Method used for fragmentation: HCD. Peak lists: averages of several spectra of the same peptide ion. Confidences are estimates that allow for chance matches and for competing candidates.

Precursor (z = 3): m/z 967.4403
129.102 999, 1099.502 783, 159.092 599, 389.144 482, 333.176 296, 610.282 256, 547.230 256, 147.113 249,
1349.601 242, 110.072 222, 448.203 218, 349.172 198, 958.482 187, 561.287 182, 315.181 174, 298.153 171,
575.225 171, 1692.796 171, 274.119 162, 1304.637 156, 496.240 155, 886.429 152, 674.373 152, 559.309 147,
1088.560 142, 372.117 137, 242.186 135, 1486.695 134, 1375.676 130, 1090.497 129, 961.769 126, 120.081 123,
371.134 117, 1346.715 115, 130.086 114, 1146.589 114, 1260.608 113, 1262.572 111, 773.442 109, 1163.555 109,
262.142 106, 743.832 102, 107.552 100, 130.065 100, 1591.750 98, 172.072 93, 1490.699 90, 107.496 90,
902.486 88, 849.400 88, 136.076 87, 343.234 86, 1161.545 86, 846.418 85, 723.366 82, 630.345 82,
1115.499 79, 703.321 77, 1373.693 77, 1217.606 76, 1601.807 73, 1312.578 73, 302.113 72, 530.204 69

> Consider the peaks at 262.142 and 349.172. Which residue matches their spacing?
That is a gap of 87.030, so it matches serine (S) (residue mass 87.032).

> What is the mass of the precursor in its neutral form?
Multiplying (m/z − 1.00728) by 3 gives a neutral mass of 2899.299 Da.

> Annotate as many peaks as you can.
imm. H (110.072); imm. F (120.081); y(1)-H2O (129.102); y(1)-NH3 (130.086); imm. Y (136.076); y(1) (147.113); imm. W (159.092); y(2) (262.142); b(2) (274.119); internal DW (302.113); internal WK (315.181); y(3) (349.172); b(3)-H2O (371.134); b(3) (389.144); y(4) (496.240); a(4) (547.230); b(4) (575.225); y(5) (610.282); b(5) (703.321); y(6) (723.366); y(12)^2 (743.832); y(7) (886.429); p-NH3^3 (961.769); y(19)-H2O^2 (1090.497); y(19)^2 (1099.502); y(9) (1115.499); y(20)^2 (1163.555); y(10) (1262.572); y(11) (1349.601)

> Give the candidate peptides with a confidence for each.
* WSDWKPAAGQTWHSFNDYINFSDK	99%

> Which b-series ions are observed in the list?
b2, b3, b4 and b5.

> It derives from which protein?
Periplasmic alpha-amylase (malS, P25718), residues 347 to 370.

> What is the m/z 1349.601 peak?
The signal at m/z 1349.601 is annotated y(11): the last 11 residues (SFNDYINFSDK), charge 1+.

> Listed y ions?
y1, y2, y3, y4, y5, y6, y7, y9, y10, y11, y12, y19 and y20.